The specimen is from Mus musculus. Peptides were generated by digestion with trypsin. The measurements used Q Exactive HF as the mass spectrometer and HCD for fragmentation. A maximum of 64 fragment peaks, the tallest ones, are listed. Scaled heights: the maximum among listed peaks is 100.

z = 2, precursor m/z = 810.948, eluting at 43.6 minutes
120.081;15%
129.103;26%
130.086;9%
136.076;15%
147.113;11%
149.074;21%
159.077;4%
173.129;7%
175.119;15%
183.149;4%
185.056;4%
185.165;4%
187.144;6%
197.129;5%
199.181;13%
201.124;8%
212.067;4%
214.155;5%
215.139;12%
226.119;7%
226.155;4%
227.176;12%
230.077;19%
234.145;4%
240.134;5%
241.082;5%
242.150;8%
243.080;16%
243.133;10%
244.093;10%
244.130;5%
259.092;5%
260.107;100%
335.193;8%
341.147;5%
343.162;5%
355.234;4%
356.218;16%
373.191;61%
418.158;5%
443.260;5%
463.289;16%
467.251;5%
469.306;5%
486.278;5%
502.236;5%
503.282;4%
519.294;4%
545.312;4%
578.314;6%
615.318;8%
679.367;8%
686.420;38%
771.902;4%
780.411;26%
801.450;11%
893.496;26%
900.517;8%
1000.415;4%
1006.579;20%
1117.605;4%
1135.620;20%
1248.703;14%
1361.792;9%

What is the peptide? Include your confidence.
MQLLEIITTDKTSK
Match confidence: 99%
Also possible: none close

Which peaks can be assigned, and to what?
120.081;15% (unknown)
129.103;26% (y1-H2O)
130.086;9% (y1-NH3)
136.076;15% (unknown)
147.113;11% (y1)
149.074;21% (unknown)
159.077;4% (unknown)
173.129;7% (unknown)
175.119;15% (unknown)
183.149;4% (unknown)
185.056;4% (unknown)
185.165;4% (unknown)
187.144;6% (internal-IT-CO)
197.129;5% (internal-IT-H2O)
199.181;13% (internal-LL-CO)
201.124;8% (unknown)
212.067;4% (unknown)
214.155;5% (internal-QL-CO)
215.139;12% (internal-IT)
226.119;7% (unknown)
226.155;4% (unknown)
227.176;12% (internal-LL)
230.077;19% (unknown)
234.145;4% (y2)
240.134;5% (unknown)
241.082;5% (unknown)
242.150;8% (internal-QL)
243.080;16% (b2-NH3)
243.133;10% (internal-LE)
244.093;10% (unknown)
244.130;5% (internal-DK)
259.092;5% (unknown)
260.107;100% (b2)
335.193;8% (y3)
341.147;5% (unknown)
343.162;5% (unknown)
355.234;4% (internal-QLL)
356.218;16% (internal-LLE)
373.191;61% (b3)
418.158;5% (unknown)
443.260;5% (unknown)
463.289;16% (y4)
467.251;5% (unknown)
469.306;5% (internal-LLEI)
486.278;5% (b4)
502.236;5% (unknown)
503.282;4% (unknown)
519.294;4% (unknown)
545.312;4% (unknown)
578.314;6% (y5)
615.318;8% (b5)
679.367;8% (y6)
686.420;38% (unknown)
771.902;4% (unknown)
780.411;26% (y7)
801.450;11% (unknown)
893.496;26% (y8)
900.517;8% (unknown)
1000.415;4% (unknown)
1006.579;20% (y9)
1117.605;4% (y10-H2O)
1135.620;20% (y10)
1248.703;14% (y11)
1361.792;9% (y12)

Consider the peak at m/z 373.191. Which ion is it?
The peak at m/z 373.191 comes from b3, that is, the first 3 residues (MQL), charge 1+.

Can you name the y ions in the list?
y1, y2, y3, y4, y5, y6, y7, y8, y9, y10, y11 and y12.

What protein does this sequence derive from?
Trifunctional enzyme subunit alpha, mitochondrial (Hadha, Q8BMS1), residues 506 to 519.

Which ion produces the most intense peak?
What appears at m/z 260.107 is b2, namely the first 2 residues (MQ), charge 1+.